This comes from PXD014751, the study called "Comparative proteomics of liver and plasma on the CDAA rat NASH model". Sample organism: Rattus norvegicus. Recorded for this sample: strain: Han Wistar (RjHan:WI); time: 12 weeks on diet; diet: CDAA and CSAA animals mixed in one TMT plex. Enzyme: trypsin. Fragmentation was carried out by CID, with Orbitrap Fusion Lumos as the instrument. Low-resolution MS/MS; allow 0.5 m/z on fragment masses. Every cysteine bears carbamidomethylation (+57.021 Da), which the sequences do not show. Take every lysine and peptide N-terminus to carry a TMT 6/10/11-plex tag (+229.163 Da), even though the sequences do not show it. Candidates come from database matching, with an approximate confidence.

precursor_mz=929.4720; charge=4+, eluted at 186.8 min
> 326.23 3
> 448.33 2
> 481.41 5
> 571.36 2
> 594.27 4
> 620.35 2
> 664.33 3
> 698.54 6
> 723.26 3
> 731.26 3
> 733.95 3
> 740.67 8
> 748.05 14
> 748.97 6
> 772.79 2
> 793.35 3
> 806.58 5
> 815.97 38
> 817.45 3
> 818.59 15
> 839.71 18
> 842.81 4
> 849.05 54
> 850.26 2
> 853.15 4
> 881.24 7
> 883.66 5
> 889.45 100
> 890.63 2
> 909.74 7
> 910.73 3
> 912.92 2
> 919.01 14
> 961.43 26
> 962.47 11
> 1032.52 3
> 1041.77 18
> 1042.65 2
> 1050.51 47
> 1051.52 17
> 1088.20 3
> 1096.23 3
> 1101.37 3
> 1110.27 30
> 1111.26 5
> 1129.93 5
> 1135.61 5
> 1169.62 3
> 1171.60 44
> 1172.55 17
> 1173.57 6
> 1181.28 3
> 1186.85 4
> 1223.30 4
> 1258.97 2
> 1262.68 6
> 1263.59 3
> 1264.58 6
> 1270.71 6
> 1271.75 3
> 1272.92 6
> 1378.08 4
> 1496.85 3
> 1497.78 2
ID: VYQWEDPDSKLFDHPEVPIPAESESVSR, very high, 99%
Modified residues: only the fixed ones
Formula: C162[13C]8H254N38[15N]2O53
Calculated mass: 3713.8619 Da
Share of listed intensity explained: 73%
Neutral mass: 3713.859 Da
Residues the ladder does not order: V1-Q3, E5-D6, P7-D8, S9-D13, P15-E16, P18-I19, P20-A21, S23-E24, S25-R28
Fragment ions: 448.33 [y4] | 620.35 [b3] | 664.33 [y6] | 793.35 [y7] | 806.58 [b4] | 815.97 [b16^3] | 817.45 [y15^2] | 818.59 [y20^3] | 849.05 [b17^3] | 889.45 [y22^3] | 919.01 [b19^3] | 961.43 [y9] | 962.47 [y9 iso1] | 1041.77 [b13^2] | 1050.51 [b6] | 1051.52 [b6 iso1] | 1110.27 [b14^2] | 1171.60 [y11] | 1172.55 [y11 iso1] | 1223.30 [b16^2] | 1262.68 [b8] | 1263.59 [b8 iso1] | 1270.71 [y12] | 1271.75 [y12 iso1] | 1496.85 [y14] | 1497.78 [y14 iso1]